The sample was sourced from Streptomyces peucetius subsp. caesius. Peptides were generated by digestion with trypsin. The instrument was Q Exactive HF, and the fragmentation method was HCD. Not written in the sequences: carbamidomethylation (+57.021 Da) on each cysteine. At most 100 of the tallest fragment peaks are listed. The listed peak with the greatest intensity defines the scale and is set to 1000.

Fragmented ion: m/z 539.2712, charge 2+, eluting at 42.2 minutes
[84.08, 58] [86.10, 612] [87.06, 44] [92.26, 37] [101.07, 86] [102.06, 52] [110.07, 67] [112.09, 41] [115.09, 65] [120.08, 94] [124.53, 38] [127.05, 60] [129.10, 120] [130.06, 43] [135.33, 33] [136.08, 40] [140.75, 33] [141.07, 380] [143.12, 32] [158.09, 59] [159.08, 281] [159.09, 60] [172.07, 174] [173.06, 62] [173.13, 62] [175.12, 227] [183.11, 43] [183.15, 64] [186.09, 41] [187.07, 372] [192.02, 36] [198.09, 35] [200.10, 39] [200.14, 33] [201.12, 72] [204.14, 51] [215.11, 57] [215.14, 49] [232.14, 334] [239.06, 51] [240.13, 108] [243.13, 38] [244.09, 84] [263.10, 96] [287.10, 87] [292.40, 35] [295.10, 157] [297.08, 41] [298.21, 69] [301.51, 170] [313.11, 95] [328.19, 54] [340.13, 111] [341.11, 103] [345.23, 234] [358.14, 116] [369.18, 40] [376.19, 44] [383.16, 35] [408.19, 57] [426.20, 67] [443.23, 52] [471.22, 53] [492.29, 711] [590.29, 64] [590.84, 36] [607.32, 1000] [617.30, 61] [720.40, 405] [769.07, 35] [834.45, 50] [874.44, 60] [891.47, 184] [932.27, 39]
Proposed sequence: ADGNIDFLGR - near certain
Modified residues: none | Chemical formula: C46H72N14O16 | Monoisotopic mass: 1076.5251 Da | Precursor mass error: +2.6 ppm | Matched intensity: 67% | Bond coverage: 8 of 9 | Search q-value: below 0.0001
Assigned peaks: y5 607.32 | y4 492.29 | imm. L/I 86.10 | y6 720.40 | b2 187.07 | y2 232.14 | a2 159.08 | y3 345.23 | y1 175.12 | y8 891.47 | int GN 172.07 | b4 358.14 | b4-H2O 340.13 | b4-NH3 341.11 | int DF 263.10 | imm. F 120.08 | int DGN 287.10 | b3 244.09 | y5-NH3 590.29 | int DG 173.06 | y8-NH3 874.44 | y1-NH3 158.09 | y2-NH3 215.11 | y3-NH3 328.19 | b5 471.22 | a5 443.23 | y7 834.45 | imm. N 87.06 | int IDF 376.19 | imm. R-NH3 112.09